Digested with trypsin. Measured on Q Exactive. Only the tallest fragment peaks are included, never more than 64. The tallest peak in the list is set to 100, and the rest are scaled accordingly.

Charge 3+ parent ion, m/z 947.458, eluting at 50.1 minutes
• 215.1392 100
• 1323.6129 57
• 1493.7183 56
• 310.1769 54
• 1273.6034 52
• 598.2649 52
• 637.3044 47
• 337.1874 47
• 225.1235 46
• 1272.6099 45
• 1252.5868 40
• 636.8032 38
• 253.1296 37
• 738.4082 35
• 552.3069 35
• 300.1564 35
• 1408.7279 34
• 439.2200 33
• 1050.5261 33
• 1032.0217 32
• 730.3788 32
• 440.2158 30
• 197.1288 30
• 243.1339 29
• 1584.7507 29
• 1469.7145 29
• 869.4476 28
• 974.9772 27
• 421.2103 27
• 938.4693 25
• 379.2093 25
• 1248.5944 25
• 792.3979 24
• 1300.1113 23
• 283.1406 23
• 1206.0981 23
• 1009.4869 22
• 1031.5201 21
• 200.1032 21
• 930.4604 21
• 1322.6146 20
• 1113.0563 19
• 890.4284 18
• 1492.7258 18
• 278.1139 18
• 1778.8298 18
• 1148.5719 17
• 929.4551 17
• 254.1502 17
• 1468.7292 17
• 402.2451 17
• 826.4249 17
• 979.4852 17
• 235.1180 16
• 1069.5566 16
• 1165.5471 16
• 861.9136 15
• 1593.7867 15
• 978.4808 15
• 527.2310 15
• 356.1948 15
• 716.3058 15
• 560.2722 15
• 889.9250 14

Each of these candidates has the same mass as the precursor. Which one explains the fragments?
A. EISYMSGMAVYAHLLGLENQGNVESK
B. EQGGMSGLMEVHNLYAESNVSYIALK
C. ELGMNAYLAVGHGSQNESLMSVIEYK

Choice C, ELGMNAYLAVGHGSQNESLMSVIEYK.

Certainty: secure, 99%
Assigned peaks: 215.1392 = a2; 310.1769 = y2; 598.2649 = b6-H2O; 225.1235 = b2-H2O; 738.4082 = y6; 552.3069 = y4; 300.1564 = b3; 439.2200 = y3; 1032.0217 = y19++ 13C; 243.1339 = b2; 1584.7507 = y14; 869.4476 = y7; 974.9772 = y18++; 421.2103 = y3-H2O; 1031.5201 = y19++; 930.4604 = y17-H2O++; 1113.0563 = y20++; 890.4284 = y16++ 13C; 1778.8298 = y16; 1148.5719 = y21++; 1069.5566 = y9; 527.2310 = b5-H2O; 889.9250 = y16++